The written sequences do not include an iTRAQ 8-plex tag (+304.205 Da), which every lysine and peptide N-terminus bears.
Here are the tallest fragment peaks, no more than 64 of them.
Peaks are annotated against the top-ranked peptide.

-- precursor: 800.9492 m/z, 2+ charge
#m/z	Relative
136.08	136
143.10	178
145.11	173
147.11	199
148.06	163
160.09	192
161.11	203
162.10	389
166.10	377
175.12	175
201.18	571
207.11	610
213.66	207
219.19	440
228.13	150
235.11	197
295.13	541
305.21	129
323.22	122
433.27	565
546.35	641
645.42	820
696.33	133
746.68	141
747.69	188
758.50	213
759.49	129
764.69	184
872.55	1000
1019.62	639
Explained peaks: 148.06 [y1]; 295.13 [y2]; 433.27 [b1]; 546.35 [b2]; 645.42 [b3]; 758.50 [b4]; 872.55 [b5]; 1019.62 [b6]; 207.11 [int(SF-28)]; 228.13 [int(LN)]; 235.11 [int(SF)]
Sequence: QIVLNFLSSFE 99%
Modifications: only the fixed ones | Chemical formula: C68[13C]7H117N16[15N]O21 | Share of listed intensity explained: 57% | Precursor neutral mass: 1599.884 Da

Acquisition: The origin of the sample is Acanthochromis polyacanthus. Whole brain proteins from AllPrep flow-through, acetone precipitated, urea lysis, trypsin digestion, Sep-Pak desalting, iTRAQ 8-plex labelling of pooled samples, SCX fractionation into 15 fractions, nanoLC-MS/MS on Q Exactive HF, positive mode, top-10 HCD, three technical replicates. Sample details: material: whole brain; time: juvenile, 5 weeks old; extract: protein, tryptic peptides, SCX fractionated; mixed channels: control and elevated CO2 (short-term, long-term, inter-generational) for sensitive and tolerant parental phenotypes. Digestion of the proteins employed trypsin. MS/MS acquired on Q Exactive HF.